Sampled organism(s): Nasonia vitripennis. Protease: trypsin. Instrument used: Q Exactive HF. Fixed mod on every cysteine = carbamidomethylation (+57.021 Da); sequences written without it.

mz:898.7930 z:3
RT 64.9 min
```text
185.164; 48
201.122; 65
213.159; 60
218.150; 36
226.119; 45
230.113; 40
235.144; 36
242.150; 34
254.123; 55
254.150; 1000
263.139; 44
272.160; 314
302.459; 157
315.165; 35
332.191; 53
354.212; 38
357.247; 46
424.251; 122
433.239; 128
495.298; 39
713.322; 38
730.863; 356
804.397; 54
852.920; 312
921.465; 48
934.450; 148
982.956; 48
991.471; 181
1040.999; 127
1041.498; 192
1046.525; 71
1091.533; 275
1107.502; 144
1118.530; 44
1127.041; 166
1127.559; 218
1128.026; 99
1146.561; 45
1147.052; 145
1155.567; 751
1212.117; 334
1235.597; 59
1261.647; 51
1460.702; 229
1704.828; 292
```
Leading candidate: ATVLGATVNYPFPQKDACNTLTNAK (prob. 99%)
Chemical formula: C118H188N32O38S; Cleavages seen: 16 of 24; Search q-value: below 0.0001; From protein: MD-2-related lipid-recognition domain-containing protein (A0A7M7QFE0); Position in protein: 74-98; Taxon: Nasonia vitripennis
Fragment assignments:
  185.16 int VL-28
  201.12 y2-17
  213.16 int VL
  218.15 y2
  226.12 int PQ
  230.11 int GAT
  242.15 int LGA
  254.15 b3-18
  272.16 b3
  315.17 y3-17
  332.19 y3
  354.21 int PQK
  424.25 b5-18
  433.24 y4
  495.30 b6-18
  730.86 y13^2+
  804.40 y14^2+
  852.92 y15^2+
  934.45 y16^2+
  982.96 y17-17^2+
  991.47 y17^2+
  1041.00 y18^2+
  1041.50 y18^2+ 13C
  1091.53 y19^2+
  1107.50 y10
  1118.53 y20-17^2+
  1127.04 y20^2+
  1146.56 y21-18^2+
  1147.05 y21-17^2+
  1155.57 y21^2+
  1212.12 y22^2+
  1235.60 y11
  1261.65 y23^2+
  1460.70 y13
  1704.83 y15